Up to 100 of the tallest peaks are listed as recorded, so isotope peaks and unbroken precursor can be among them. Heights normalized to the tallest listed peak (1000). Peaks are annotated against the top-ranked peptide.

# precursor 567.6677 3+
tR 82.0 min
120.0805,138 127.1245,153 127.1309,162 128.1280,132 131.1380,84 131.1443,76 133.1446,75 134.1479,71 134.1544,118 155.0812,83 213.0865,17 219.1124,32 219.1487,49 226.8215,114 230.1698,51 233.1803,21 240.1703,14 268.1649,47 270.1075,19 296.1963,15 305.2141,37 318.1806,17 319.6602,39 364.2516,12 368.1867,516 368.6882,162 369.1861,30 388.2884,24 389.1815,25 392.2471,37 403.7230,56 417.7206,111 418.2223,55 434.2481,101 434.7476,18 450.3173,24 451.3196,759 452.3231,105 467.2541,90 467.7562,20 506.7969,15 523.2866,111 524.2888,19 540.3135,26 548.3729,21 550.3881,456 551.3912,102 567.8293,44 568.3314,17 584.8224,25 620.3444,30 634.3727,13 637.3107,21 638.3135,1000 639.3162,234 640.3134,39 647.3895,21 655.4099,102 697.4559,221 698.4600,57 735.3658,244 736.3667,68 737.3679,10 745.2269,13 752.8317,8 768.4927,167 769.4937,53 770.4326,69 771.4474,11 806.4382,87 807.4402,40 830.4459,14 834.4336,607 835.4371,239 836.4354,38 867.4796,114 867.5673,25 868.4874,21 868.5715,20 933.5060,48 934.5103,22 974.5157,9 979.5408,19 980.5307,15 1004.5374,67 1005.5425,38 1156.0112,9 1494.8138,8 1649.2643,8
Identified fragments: y1 +K(+304.21) = 451.32, y2 +V = 550.39, y3 +F = 697.46, y4 +A = 768.49, y5 +V = 867.57, b1 +(+304.21)-S = 392.25, b2 +M = 523.29, b3 +D = 638.31, b4 +P = 735.37, b5 +V = 834.43, b6 +V = 933.51, b7 +A = 1004.54, a1 = 364.25, a5 = 806.44, internal-DP = 213.09, internal-AF = 219.11, internal-PVV = 296.20, internal-VAF = 318.18, immonium F = 120.08, tag ion = 305.21, reporter = 127.12, reporter = 127.13, reporter = 128.13, reporter = 131.14, reporter = 131.14, reporter = 133.14, reporter = 134.15, reporter = 134.15, y1 iso1 = 452.32, b2 iso1 = 524.29, y2 iso1 = 551.39, b3 iso1 = 639.32, y3 iso1 = 698.46, b4 iso1 = 736.37, b4 iso2 = 737.37, y4 iso1 = 769.49, a5 iso1 = 807.44, b5 iso1 = 835.44, b5 iso2 = 836.44, y5 iso1 = 868.57, b6 iso1 = 934.51, b7 iso1 = 1005.54
Possible identities:
#1 (+304.21)-SMDPVVAFVK(+304.21) - 0.99
Elemental formula: C66[13C]14H131N13[15N]4O20S
Calculated mass: 1699.9828 Da
Error: -0.9 ppm
Cleavages seen: 9 of 9
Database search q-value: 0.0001
From protein: Metallo-beta-lactamase superfamily protein (Bd1301, Q6MNF6)
Organism: Bdellovibrio bacteriovorus
Stretches of unproven order: none

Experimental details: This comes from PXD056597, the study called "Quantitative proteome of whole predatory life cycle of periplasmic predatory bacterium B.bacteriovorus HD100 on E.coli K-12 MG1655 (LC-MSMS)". This sample is of Bdellovibrio bacteriovorus HD100 origin. Recorded for this sample: strain: HD100 and K-12 MG1655; material: cell pellet; genotype: wild type; medium: Ca/HEPES buffer. Digestion enzyme: trypsin. Analysis was carried out on Orbitrap Fusion Lumos.